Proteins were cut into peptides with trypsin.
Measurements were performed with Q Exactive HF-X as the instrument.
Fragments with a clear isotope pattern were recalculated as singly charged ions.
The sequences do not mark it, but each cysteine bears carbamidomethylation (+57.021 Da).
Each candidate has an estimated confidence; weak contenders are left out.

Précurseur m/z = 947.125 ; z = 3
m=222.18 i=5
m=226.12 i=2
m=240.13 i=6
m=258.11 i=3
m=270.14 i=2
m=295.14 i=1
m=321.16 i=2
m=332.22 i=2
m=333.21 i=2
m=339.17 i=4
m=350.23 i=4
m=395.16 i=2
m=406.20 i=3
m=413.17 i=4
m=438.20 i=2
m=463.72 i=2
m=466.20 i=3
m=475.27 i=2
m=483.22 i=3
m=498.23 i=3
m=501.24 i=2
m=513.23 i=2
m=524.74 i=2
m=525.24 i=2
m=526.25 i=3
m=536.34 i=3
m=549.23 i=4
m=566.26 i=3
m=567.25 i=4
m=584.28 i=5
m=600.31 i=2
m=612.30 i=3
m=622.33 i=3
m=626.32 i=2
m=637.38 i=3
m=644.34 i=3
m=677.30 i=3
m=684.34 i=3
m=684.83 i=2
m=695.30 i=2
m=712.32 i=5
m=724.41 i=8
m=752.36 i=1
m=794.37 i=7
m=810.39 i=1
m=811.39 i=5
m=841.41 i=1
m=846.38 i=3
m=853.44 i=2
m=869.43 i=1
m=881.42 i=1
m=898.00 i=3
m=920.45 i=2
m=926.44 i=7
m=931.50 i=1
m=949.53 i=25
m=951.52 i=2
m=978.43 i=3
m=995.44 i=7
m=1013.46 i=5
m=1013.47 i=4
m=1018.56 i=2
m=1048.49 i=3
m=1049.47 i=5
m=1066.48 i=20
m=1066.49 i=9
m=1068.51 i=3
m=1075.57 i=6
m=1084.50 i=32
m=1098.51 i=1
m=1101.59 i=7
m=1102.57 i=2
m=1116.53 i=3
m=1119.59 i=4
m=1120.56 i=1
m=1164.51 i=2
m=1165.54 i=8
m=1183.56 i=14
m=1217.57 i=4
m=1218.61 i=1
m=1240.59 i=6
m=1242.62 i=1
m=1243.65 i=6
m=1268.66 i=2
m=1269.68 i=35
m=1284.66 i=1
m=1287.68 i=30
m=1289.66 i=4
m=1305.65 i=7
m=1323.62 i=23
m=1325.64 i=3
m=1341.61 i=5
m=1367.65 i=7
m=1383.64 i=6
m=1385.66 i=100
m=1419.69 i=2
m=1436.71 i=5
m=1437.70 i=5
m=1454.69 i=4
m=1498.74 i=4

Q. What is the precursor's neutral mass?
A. It comes to 2838.353 Da, via (m/z − 1.00728) × 3.

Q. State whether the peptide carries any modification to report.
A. Yes, the peptide bears phosphorylation on S19 and a SILAC label on K28.

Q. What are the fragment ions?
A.
mz,ion
222.18,y2
226.12,int. PQ
258.11,b2
270.14,int. PAT
332.22,y3-H2O
333.21,y3-NH3
350.23,y3
395.16,b4-NH3
466.20,b5-NH3
475.27,y9(2+)
483.22,b5
536.34,y5
566.26,b6-H2O
567.25,b6-NH3
584.28,b6
612.30,int. PATQVD
637.38,y6
644.34,y13-H3PO4(2+)
684.34,y13-H2O(2+)
684.83,y13-NH3(2+)
695.30,b7-NH3
712.32,b7
724.41,y7
794.37,b8-NH3
811.39,b8
869.43,y17-H2O(2+)
926.44,b9
949.53,y9
995.44,b10-H2O
1013.46,b10
1018.56,y10-H3PO4
1066.48,b11-H2O
1084.50,b11
1098.51,y10-H2O
1116.53,y10
1119.59,y11-H3PO4
1165.54,b12-H2O
1183.56,b12
1217.57,y11
1240.59,b13
1287.68,y13-H3PO4
1323.62,b14-H2O
1341.61,b14
1367.65,y13-H2O
1385.66,y13
1436.71,b15-H2O
1437.70,b15-NH3
1454.69,b15
1498.74,y14

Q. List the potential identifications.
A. QEGPATQVDSAVGTLPATS(ph)PQSTSVQAK(+4), 0.99

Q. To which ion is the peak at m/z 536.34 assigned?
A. m/z 536.34 is y5: the last 5 residues (SVQAK), charge 1+.

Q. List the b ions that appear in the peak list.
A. b2, b5, b6, b7, b8, b9, b10, b11, b12, b13, b14 and b15.

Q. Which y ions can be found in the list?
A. y2, y3, y5, y6, y7, y9, y10, y11, y13 and y14.

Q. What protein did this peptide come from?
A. Isoform 6 of Treacle protein (TCOF1, Q13428-6), residues 1055 to 1082.